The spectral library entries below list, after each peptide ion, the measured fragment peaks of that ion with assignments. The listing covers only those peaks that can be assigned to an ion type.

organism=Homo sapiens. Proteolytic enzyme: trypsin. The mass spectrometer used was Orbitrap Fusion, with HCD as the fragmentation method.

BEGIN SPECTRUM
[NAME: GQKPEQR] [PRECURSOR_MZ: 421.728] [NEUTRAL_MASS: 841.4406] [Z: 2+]
      m/e  height % assignment
-----------------------------
  158.092         2        a2
  169.061         7    b2-NH3
  175.119        19        y1
  186.088         5        b2
  265.140         2      y4^2
  286.151         6    y2-NH3
  297.156         1    b3-NH3
  303.177        24        y2
  320.676         2  y5-NH3^2
  329.188         2      y5^2
  355.159         4 internal PEQ
  432.221         5        y3
  511.261         2    y4-H2O
  512.247         9    y4-NH3
  529.272       100        y4
  640.345         2    y5-NH3
  657.368        23        y5
END SPECTRUM
Certainty: near certain, 99%

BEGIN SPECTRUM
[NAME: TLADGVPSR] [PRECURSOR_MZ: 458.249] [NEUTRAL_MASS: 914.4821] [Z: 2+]
      m/e  height % assignment
-----------------------------
  175.118         7        y1
  187.144        96        a2
  215.139        17        b2
  342.177        26    y3-NH3
  359.203        20        y3
  515.294        67        y5
  630.322        32        y6
  701.358       100        y7
END SPECTRUM
Certainty: near certain, 99%

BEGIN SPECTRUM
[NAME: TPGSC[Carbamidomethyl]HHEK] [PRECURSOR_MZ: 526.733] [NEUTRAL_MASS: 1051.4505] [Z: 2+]
      m/e  height % assignment
-----------------------------
  129.102         8    y1-H2O
  171.112        21        a2
  258.145        19    y2-H2O
  267.108         8 internal HE
  276.156        10        y2
  413.214        31        y3
  427.681        22      y7^2
  467.203        27  y8-H2O^2
  476.208       100      y8^2
  539.204        11 internal PGSC[Carbamidomethyl]H
  550.272         7        y4
  797.336        30        y6
  836.350         8    y7-H2O
  854.356        86        y7
  951.408         9        y8
END SPECTRUM
Certainty: near certain, 99%

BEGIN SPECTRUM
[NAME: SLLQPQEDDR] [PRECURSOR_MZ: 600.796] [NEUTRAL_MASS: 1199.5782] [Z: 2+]
      m/e  height % assignment
-----------------------------
  173.128        28        a2
  175.118        18        y1
  201.123        25        b2
  290.146         8        y2
  314.209         8        b3
  405.173         6        y3
  435.190         7  y7-H2O^2
  759.326       100        y6
  870.367         8    y7-NH3
  887.381        19        y7
 1000.465        21        y8
END SPECTRUM
Certainty: near certain, 99%